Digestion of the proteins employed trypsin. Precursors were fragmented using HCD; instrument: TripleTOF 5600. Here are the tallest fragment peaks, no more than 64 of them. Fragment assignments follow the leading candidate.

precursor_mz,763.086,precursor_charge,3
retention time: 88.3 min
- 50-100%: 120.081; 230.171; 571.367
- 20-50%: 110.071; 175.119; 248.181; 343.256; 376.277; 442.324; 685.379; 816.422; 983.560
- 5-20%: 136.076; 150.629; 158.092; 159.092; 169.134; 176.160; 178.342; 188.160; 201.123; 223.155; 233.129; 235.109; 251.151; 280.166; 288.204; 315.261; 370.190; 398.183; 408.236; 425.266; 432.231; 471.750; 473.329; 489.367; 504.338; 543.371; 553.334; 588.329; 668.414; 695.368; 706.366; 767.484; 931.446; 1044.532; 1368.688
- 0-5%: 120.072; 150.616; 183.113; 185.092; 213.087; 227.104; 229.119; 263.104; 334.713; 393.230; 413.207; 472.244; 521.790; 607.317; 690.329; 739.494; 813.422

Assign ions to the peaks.
y1 175.119, y2 288.204, y3 425.266, y4 588.329, y5 685.379, y6 816.422, y7 931.446, y8 1044.532, b1 343.256, b2 442.324, b3 571.367, b4 668.414, b5 767.484, b7 983.560, y1-NH3 158.092, y3-NH3 408.236, a1 315.261, a3 543.371, a5 739.494, VT-H2O internal 183.113, VT internal 201.123, HI-CO internal 223.155, EP internal 227.104, VE internal 229.119, DF-CO internal 235.109, HI internal 251.151, DF internal 263.104, PYH internal 398.183, PVTD internal 413.207, immonium H 110.071, immonium F 120.081, immonium Y 136.076, intact tag 230.171

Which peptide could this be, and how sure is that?
(tmt)-LVEPVTDFLLDMPYHIR (0.99)

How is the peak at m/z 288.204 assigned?
m/z 288.204, ion y2, the last 2 residues (IR), charge 1+.

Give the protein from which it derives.
Platelet-derived growth factor receptor beta (PDGFRB, P09619), residues 257 to 273.